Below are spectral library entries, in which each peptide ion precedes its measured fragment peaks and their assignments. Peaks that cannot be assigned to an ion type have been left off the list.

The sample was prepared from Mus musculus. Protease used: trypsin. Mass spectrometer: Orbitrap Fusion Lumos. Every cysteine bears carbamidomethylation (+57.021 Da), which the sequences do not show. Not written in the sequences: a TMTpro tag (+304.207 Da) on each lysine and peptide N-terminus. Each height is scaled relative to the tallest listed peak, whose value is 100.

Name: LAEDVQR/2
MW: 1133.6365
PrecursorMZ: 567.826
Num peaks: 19
112.087 9 imm(R-NH3)
158.092 20 y1-NH3
175.119 100 y1
285.164 7 y2-H2O
286.151 25 y2-NH3
303.177 14 y2
305.214 33 cleaved tag
316.114 18 int AED
385.218 7 y3-NH3
390.303 11 a1
402.246 93 y3
418.298 20 b1
489.335 13 b2
500.245 8 y4-NH3
517.272 26 y4
618.378 12 b3
717.352 12 y6
733.404 66 b4
832.475 7 b5
Probability: 0.99

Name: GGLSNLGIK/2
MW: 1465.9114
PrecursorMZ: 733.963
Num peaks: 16
305.214 51 cleaved tag
362.236 19 b1
419.257 20 b2
451.319 100 y1
504.346 15 a3
532.341 18 b3
564.403 13 y2
619.373 14 b4
621.424 34 y3
818.506 15 a6
846.499 25 b6
848.550 8 y5
903.521 39 b7
935.582 12 y6
988.611 5 a8
1016.606 9 b8
Probability: 0.99

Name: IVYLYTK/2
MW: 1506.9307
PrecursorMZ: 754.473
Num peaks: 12
136.075 51 imm(Y)
305.214 83 cleaved tag
390.303 39 a1
418.299 90 b1
451.320 100 y1
517.367 43 b2
552.368 24 y2
680.430 35 b3
715.431 22 y3
793.514 23 b4
828.515 11 y4
991.579 11 y5
Probability: 0.99

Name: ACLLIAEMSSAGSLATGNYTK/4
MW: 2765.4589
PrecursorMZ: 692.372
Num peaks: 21
136.075 27 imm(Y)
173.092 4 int AT
185.128 6 int IA
201.087 10 int AE
201.123 5 int SL
216.098 4 int SAG
305.214 28 cleaved tag
314.170 4 int IAE
376.251 15 b1
451.320 91 y1
536.282 33 b2
552.368 46 y2
621.372 11 a3
649.366 78 b3
715.432 12 y3
734.458 7 a4
762.449 100 b4
875.531 34 b5
886.495 7 y5
946.572 15 b6
1075.614 7 b7
Probability: 0.99

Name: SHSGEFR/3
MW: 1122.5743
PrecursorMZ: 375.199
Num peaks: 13
110.071 100 imm(H)
112.087 4 imm(R-NH3)
120.081 12 imm(F)
158.092 17 y1-NH3
175.119 47 y1
274.103 4 int SGE
305.160 9 y2-NH3
305.214 31 cleaved tag
322.187 16 y2
364.251 8 a1
392.246 21 b1
508.251 8 y4
595.282 15 y5
Probability: 0.98